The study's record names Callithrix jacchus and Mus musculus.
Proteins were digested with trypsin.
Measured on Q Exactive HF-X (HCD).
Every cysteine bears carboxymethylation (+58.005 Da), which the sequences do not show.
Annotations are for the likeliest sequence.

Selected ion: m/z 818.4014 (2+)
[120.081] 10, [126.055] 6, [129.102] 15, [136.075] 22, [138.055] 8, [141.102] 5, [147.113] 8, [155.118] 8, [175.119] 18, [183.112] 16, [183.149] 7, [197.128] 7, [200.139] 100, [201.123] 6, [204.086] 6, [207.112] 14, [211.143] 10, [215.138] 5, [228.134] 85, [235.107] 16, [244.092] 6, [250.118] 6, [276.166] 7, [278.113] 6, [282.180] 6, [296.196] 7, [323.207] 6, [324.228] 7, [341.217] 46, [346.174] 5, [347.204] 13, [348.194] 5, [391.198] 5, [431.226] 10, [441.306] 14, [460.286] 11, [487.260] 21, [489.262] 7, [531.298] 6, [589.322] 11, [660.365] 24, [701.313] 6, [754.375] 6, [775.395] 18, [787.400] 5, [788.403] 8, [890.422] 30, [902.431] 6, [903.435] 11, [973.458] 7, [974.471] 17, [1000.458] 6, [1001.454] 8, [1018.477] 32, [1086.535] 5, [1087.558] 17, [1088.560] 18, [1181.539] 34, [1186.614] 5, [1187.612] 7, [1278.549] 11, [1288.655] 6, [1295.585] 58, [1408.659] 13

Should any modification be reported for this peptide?
No, nothing to report.

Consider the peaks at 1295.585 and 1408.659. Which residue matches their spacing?
gap=113.074; residue=leucine or isoleucine (L/I); residue mass=113.084

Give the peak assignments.
mz,ion
136.075,immonium Y
175.119,y1
200.139,a2
228.134,b2
244.092,internal-QD
250.118,internal-NY-28
276.166,y2
278.113,internal-NY
323.207,b3-18
341.217,b3
347.204,y3
391.198,internal-INY
460.286,y4
589.322,y5
660.365,y6
775.395,y7
890.422,y8
1000.458,y9-18
1001.454,y9-17
1018.477,y9
1181.539,y10
1278.549,y11-17
1295.585,y11
1408.659,y12

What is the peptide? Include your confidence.
NLINYQDDAELATR - secure

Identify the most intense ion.
m/z 200.139, ion a2, the first 2 residues (NL), charge 1+, minus CO.

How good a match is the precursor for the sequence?
Since the calculated m/z is 818.4023, the error works out to -1.1 ppm.

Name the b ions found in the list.
b2 and b3.

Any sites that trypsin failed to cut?
There are none.